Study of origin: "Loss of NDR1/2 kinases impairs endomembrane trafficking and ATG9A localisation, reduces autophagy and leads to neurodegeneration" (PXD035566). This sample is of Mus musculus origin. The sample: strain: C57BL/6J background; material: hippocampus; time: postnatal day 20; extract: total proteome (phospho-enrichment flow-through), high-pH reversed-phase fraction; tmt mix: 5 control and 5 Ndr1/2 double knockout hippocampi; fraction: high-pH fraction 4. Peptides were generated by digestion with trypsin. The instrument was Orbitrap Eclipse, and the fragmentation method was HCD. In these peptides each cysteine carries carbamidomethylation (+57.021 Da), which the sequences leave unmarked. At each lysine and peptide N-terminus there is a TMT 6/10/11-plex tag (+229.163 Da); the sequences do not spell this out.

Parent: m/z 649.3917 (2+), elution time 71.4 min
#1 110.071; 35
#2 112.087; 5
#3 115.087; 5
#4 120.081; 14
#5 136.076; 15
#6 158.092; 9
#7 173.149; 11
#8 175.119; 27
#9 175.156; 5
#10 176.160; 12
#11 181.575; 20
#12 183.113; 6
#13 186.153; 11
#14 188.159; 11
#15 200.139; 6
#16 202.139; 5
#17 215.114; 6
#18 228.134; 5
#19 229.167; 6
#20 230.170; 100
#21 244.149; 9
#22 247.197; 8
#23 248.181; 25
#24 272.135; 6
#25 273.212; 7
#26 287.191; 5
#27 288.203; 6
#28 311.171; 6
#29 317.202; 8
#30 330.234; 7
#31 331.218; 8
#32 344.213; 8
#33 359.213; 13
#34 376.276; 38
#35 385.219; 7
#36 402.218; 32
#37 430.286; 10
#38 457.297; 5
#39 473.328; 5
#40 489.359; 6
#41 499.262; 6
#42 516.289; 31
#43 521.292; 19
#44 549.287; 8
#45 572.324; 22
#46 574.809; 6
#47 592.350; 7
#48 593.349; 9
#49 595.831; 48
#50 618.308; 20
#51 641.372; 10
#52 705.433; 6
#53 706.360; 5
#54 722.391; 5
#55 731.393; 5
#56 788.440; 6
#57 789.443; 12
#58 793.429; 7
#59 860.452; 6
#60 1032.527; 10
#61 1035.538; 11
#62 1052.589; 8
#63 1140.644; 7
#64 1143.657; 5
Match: SLYLSEK
Confidence: fairly confident, 90%
Other candidates: none
Modifications: only the fixed ones; Formula: C54[13C]8H102N10[15N]2O17; Theoretical neutral mass: 1296.7695 Da; Intensity explained: 25%; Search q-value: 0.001; Taxon: Mus musculus; Measured neutral mass: 1296.769 Da
Labelled peaks:
376.276: y1
592.350: y3
705.433: y4
317.202: b1
430.286: b2
593.349: b3
344.213: y4-H2O 2+
136.076: immonium Y
230.170: cleaved tag